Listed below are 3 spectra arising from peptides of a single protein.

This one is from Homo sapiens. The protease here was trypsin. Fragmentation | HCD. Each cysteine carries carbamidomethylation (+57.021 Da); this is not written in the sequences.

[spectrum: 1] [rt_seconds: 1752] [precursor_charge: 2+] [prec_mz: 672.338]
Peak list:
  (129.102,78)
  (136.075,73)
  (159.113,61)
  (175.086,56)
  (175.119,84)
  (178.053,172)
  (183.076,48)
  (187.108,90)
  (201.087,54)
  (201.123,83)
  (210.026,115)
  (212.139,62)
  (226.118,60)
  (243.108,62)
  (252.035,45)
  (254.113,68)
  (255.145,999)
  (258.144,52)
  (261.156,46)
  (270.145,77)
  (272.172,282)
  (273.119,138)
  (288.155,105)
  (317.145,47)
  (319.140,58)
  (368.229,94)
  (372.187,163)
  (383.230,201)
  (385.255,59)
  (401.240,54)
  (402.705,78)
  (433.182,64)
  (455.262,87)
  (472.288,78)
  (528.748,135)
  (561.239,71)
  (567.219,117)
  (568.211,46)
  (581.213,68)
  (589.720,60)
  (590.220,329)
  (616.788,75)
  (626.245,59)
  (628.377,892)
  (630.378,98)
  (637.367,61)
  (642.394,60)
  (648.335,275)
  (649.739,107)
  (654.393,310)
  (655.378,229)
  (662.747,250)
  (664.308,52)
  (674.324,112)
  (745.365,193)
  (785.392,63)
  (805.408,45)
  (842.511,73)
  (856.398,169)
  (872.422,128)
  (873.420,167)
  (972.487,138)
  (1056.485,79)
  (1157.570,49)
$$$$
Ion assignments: 319.140 (y2 +HY) | 433.182 (y3 +N) | 561.239 (y4 +Q) | 674.324 (y5 +L) | 745.365 (y6 +A) | 873.420 (y7 +Q) | 972.487 (y8 +V) | 1157.570 (y10 +GQ) | 187.108 (b2 +VS) | 372.187 (b4 +GQ) | 856.398 (y7-17) | 226.118 (b3-18) | 159.113 (a2) | 136.075 (imm Y)
Candidates, best first:
#1 VSGQVQALQNHY, confident, 99%

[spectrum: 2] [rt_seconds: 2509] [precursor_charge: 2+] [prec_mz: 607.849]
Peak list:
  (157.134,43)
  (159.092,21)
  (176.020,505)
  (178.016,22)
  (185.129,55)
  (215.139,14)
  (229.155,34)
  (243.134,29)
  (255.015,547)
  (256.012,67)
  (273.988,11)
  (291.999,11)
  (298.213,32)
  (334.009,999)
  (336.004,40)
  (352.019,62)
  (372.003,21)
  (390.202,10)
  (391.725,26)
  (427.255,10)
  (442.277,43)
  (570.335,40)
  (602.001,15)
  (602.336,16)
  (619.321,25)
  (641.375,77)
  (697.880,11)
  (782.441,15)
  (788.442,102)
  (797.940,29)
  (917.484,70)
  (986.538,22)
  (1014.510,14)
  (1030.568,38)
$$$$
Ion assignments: 229.155 (y2 +PL) | 442.277 (y4 +GR) | 570.335 (y5 +Q) | 641.375 (y6 +A) | 788.442 (y7 +F) | 917.484 (y8 +E) | 1030.568 (y9 +L) | 185.129 (b2 +AL) | 298.213 (b3 +L) | 427.255 (b4 +E) | 986.538 (b9) | 157.134 (a2)
Candidates, best first:
#1 ALLEFAQGRPL, confident, 99%

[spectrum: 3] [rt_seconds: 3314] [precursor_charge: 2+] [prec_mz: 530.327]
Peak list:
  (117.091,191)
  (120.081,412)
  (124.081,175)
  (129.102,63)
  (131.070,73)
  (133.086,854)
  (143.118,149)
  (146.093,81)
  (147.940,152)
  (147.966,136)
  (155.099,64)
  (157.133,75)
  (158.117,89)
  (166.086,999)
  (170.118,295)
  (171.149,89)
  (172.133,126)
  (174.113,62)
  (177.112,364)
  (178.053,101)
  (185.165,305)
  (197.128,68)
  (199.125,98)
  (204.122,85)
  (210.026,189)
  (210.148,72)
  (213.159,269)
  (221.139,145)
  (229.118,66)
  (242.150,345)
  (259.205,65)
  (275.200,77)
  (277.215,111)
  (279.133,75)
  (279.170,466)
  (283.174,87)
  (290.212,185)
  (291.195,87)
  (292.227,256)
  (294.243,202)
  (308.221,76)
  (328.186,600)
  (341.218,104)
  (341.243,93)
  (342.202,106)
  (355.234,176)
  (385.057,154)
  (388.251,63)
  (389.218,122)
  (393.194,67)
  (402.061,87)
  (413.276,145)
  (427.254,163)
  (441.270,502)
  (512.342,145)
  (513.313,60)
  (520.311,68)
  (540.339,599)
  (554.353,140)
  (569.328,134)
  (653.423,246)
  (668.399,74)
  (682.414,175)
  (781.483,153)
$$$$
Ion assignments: 166.086 (y1 +F) | 279.170 (y2 +L) | 520.311 (y4 +LQ) | 213.159 (b2 +VL) | 328.186 (b3 +D) | 441.270 (b4 +L) | 540.339 (b5 +V) | 653.423 (b6 +L) | 781.483 (b7 +Q) | 389.218 (y3-18) | 185.165 (a2) | 413.276 (a4) | 512.342 (a5) | 341.218 (int(VLQ)) | 342.202 (int(LDL)) | 355.234 (int(LQL)) | 120.081 (imm F)
Candidates, best first:
#1 VLDLVLQLF, confident, 99%

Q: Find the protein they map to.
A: DNA-directed RNA polymerase, mitochondrial (POLRMT, O00411).

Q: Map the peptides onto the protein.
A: VSGQVQALQNHY (519-530), VLDLVLQLF (713-721), ALLEFAQGRPL (823-833).

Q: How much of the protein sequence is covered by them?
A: The peptides cover 32 of the 1230 residues, i.e. 3%.